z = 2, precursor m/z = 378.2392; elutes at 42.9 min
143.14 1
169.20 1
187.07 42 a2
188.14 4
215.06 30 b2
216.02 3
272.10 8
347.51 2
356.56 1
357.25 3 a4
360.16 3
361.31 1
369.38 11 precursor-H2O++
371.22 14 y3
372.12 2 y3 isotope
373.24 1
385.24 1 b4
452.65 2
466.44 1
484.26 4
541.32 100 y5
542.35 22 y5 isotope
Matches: {"TLGLVPR": "90%"}
Molecular formula: C34H62N10O9 | Theoretical neutral mass: 754.4701 Da | Matched intensity: 87% | Cleavages seen: 2 of 6 | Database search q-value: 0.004 | Observed mass: 754.464 Da | Order not shown by the fragments: T1-L2, G3-L4, V5-R7

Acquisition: The sample was prepared from Homo sapiens. Proteins were cut into peptides with trypsin. The peptide ions were fragmented by CID; the mass spectrometer was LTQ Orbitrap Velos. Fragment m/z values are accurate only to about 0.5.